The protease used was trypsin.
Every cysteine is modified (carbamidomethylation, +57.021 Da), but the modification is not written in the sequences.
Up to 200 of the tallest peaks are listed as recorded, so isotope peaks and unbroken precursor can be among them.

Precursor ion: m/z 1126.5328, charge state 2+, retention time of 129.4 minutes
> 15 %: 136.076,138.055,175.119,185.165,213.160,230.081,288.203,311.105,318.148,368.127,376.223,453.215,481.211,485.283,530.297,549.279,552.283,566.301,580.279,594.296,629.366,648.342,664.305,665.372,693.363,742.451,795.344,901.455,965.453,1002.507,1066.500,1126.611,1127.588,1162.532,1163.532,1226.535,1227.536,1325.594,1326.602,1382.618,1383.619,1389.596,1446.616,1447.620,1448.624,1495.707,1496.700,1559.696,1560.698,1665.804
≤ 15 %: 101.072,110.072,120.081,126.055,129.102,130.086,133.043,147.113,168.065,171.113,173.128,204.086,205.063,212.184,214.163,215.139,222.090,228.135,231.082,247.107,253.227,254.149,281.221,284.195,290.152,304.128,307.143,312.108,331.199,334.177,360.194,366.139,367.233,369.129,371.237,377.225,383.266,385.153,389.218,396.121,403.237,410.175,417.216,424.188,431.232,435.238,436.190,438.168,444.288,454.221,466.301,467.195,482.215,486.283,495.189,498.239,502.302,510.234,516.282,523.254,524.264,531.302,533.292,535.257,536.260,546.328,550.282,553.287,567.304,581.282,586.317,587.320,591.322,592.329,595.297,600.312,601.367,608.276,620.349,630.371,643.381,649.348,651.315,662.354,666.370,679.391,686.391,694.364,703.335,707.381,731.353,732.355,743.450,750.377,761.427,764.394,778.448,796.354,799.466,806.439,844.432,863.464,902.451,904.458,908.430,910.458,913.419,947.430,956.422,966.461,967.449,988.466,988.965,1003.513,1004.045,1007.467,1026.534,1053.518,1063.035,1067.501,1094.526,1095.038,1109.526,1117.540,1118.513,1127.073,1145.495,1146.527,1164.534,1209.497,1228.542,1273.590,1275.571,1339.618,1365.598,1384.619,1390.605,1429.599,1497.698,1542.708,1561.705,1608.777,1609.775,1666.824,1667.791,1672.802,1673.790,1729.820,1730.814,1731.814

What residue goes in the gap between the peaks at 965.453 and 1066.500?
Delta = 101.047; match: threonine (T) (residue mass 101.048).

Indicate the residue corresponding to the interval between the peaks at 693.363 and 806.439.
Spacing 113.076 -> leucine or isoleucine (L/I), residue mass 113.084.

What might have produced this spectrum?
1. LVYM[+15.9949]GLLGYCTGLMDNM[+15.9949]LR - almost certain

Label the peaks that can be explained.
133.04 = immonium C(cam) | 136.08 = immonium Y | 175.12 = y1 | 185.17 = a2 | 213.16 = b2 | 214.16 = b2+i | 284.20 = int GLL | 288.20 = y2 | 318.15 = int M[+15.9949]GL | 334.18 = int LGY | 368.13 = int YM[+15.9949]G | 369.13 = int YM[+15.9949]G+i | 371.24 = y3-CH4SO | 376.22 = b3 | 377.23 = b3+i | 410.18 = int VYM[+15.9949] | 431.23 = int M[+15.9949]GLL | 435.24 = y3 | 467.20 = int VYM[+15.9949]G | 481.21 = int YM[+15.9949]GL | 482.22 = int YM[+15.9949]GL+i | 485.28 = y4-CH4SO | 486.28 = y4-CH4SO+i | 516.28 = b5-CH4SO | 523.25 = b4 | 549.28 = y4 | 550.28 = y4+i | 552.28 = a5 | 553.29 = a5+i | 580.28 = b5 | 581.28 = b5+i | 600.31 = y5-CH4SO | 629.37 = b6-CH4SO | 630.37 = b6-CH4SO+i | 664.31 = y5 | 665.37 = a6 | 666.37 = a6+i | 693.36 = b6 | 694.36 = b6+i | 731.35 = y6-CH4SO | 732.36 = y6-CH4SO+i | 742.45 = b7-CH4SO | 743.45 = b7-CH4SO+i | 778.45 = a7 | 795.34 = y6 | 796.35 = y6+i | 799.47 = b8-CH4SO | 806.44 = b7 | 844.43 = y7-CH4SO | 863.46 = b8 | 901.46 = y8-CH4SO | 902.45 = y8-CH4SO+i | 908.43 = y7 | 947.43 = y8-H2O | 965.45 = y8 | 966.46 = y8+i | 1002.51 = y9-CH4SO | 1003.51 = y9-CH4SO+i | 1026.53 = b9 | 1066.50 = y9 | 1067.50 = y9+i | 1094.53 = precursor-CH4SO^2 | 1117.54 = precursor-H2O^2 | 1162.53 = y10-CH4SO | 1163.53 = y10-CH4SO+i | 1164.53 = y10-CH4SO+2i | 1209.50 = y10-NH3 | 1226.54 = y10 | 1227.54 = y10+i | 1228.54 = y10+2i | 1325.59 = y11-CH4SO | 1326.60 = y11-CH4SO+i | 1382.62 = y12-CH4SO | 1383.62 = y12-CH4SO+i | 1384.62 = y12-CH4SO+2i | 1389.60 = y11 | 1390.61 = y11+i | 1429.60 = y12-NH3 | 1446.62 = y12 | 1447.62 = y12+i | 1448.62 = y12+2i | 1495.71 = y13-CH4SO | 1496.70 = y13-CH4SO+i | 1497.70 = y13-CH4SO+2i | 1559.70 = y13 | 1560.70 = y13+i | 1561.71 = y13+2i | 1608.78 = y14-CH4SO | 1609.78 = y14-CH4SO+i | 1665.80 = y15-CH4SO | 1672.80 = y14 | 1729.82 = y15 | 1730.81 = y15+i | 1731.81 = y15+2i

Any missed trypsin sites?
Count: 0.

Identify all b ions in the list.
b2, b3, b4, b5, b6, b7, b8 and b9.